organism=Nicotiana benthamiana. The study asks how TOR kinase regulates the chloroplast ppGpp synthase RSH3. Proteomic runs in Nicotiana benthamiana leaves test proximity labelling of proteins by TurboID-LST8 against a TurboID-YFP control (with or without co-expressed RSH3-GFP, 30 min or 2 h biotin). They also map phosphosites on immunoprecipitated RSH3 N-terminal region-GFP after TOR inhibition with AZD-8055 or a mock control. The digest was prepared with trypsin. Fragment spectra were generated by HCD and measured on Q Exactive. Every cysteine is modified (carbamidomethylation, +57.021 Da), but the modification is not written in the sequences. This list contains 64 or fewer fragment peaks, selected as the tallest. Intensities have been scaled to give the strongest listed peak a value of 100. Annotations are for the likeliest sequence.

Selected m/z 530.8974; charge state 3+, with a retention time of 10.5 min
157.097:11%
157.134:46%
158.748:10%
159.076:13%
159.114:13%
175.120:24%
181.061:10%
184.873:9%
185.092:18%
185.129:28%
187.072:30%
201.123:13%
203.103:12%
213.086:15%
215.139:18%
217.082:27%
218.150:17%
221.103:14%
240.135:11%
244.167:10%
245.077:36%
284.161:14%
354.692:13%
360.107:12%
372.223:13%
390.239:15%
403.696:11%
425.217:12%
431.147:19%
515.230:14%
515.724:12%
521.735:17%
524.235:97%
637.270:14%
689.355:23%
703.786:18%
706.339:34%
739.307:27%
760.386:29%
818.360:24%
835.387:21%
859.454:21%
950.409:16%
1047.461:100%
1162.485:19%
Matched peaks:
ion	m/z
y3 +KDK	390.239
y6 +SND	706.339
y7 +E	835.387
y8 +D	950.409
y9 +P	1047.461
y9(2+)	524.235
y10 +D	1162.485
y12(2+) +DE	703.786
y13(2+) +A	739.307
b2 +IA	185.129
y3-H2O	372.223
y7-NH3	818.360
y9-H2O(2+)	515.230
y9-NH3(2+)	515.724
y11-H2O(2+)	637.270
a2	157.134
AD-CO internal	159.076
DP-CO internal	185.092
AD internal	187.072
DP internal	213.086
ES internal	217.082
DE internal	245.077
DED internal	360.107
Peptide call: IADEDPDESNDKDK
Conf.: 99%
Mods: none | Chemical formula: C63H99N17O31 | Monoisotopic mass: 1589.6693 Da | Precursor mass error: +0.7 ppm | Backbone bonds with an ion: 8 of 13 | Order not shown by the fragments: D3-E4, S9-D11, K12-K14